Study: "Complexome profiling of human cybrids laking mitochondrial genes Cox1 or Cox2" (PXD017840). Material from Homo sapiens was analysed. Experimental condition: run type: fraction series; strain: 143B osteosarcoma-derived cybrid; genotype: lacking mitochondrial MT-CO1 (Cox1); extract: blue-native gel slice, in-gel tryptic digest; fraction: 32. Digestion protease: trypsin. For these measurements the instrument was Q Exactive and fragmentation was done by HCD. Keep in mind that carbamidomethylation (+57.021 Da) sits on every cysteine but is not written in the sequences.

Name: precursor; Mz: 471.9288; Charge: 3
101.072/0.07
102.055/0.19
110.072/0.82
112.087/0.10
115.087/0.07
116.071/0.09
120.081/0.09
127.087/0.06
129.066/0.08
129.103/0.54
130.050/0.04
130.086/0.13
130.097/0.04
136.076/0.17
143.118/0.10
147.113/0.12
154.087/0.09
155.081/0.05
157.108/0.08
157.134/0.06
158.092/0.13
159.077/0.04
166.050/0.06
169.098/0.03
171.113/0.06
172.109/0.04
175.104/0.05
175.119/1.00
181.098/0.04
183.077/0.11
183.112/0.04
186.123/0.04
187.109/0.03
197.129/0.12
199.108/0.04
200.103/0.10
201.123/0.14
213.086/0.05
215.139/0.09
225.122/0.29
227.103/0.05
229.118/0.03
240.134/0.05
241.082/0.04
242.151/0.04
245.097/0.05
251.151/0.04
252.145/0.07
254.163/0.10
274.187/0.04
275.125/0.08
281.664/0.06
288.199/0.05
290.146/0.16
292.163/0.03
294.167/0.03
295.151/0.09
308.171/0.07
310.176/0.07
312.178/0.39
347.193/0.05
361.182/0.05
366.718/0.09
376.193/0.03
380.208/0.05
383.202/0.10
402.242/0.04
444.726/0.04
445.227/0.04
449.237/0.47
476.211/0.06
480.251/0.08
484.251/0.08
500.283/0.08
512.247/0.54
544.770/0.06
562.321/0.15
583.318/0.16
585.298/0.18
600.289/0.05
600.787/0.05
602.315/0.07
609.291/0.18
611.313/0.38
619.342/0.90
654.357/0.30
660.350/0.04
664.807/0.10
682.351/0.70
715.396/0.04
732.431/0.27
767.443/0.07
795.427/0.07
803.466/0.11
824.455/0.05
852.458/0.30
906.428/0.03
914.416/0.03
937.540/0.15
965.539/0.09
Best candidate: RPEEVALGLHHR
Conf.: 99%
Modified residues: none; Formula: C61H100N22O17; Calculated mass: 1412.7637 Da; From protein: Mitochondrial potassium channel (CCDC51, Q96ER9); Organism: Homo sapiens; Measured neutral mass: 1412.765 Da; Stretches of unproven order: R1-P2
Fragment assignments:
* 102.055 = Imm-E
* 110.072 = Imm-H
* 112.087 = Imm-R-17
* 143.118 = int. VA-28
* 157.108 = y1-18
* 158.092 = y1-17
* 171.113 = int. VA
* 175.119 = y1
* 199.108 = int. PE-28
* 201.123 = int. EV-28
* 225.122 = y3^2
* 227.103 = int. PE
* 229.118 = int. EV
* 242.151 = int. ALG
* 251.151 = int. LH
* 254.163 = b2
* 275.125 = int. HH
* 281.664 = y4^2
* 294.167 = y2-18
* 295.151 = y2-17
* 308.171 = int. GLH
* 310.176 = y5^2
* 312.178 = y2
* 366.718 = y6^2
* 383.202 = b3
* 449.237 = y3
* 484.251 = a4
* 512.247 = b4
* 562.321 = y4
* 583.318 = a5
* 602.315 = y5-17
* 611.313 = b5
* 619.342 = y5
* 654.357 = a6
* 682.351 = b6
* 715.396 = y6-17
* 732.431 = y6
* 803.466 = y7
* 852.458 = b8
* 965.539 = b9